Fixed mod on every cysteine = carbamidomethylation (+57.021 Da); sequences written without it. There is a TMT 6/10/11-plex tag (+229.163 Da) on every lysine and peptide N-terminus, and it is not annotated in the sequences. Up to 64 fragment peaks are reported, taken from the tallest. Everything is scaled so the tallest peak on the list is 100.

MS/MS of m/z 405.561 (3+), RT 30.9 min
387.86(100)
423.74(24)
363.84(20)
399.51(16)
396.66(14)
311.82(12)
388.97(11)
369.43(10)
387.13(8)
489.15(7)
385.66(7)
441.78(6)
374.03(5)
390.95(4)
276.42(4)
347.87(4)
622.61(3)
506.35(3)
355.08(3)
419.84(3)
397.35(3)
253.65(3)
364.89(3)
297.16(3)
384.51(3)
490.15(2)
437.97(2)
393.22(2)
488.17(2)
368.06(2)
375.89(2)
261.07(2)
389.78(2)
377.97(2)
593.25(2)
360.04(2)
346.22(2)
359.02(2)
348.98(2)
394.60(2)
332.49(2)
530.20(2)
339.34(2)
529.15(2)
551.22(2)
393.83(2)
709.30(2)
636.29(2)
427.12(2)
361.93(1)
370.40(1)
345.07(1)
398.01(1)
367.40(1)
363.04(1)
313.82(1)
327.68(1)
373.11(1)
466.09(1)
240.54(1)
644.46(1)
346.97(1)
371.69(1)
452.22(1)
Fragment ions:
369.43	y3
506.35	y4
276.42	b3^2+
622.61	b4
311.82	b4^2+
423.74	b6^2+
370.40	y3 iso1
Possible sequences:
1) HLAASHGHR (confidence 98%)
Formula: C49[13C]4H84N19[15N]O13
Monoisotopic mass: 1213.6631 Da
Cleavages seen: 4 of 8
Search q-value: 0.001
Organism: Rattus norvegicus
Measured neutral mass: 1213.661 Da
Stretches of unproven order: H1-A3, G7-R9

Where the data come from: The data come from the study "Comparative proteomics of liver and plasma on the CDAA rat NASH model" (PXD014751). Species of origin: Rattus norvegicus. Rats were fed a choline-deficient L-amino acid-defined (CDAA) diet with cholesterol to induce NASH or a choline-supplemented (CSAA) control diet, and liver and plasma were profiled by TMT proteomics at 12 weeks to find fibrosis-predictive plasma biomarkers. Healthy and diseased animals were distributed equally across TMT plexes, and the results were integrated with liver RNA-Seq and histology. Conditions of this sample: strain: Han Wistar (RjHan:WI); time: 12 weeks on diet; diet: CDAA and CSAA animals mixed in one TMT plex. Proteins were proteolysed with trypsin. Spectra were recorded on Orbitrap Fusion Lumos using CID fragmentation. The fragment scans are low resolution (about ±0.5 m/z).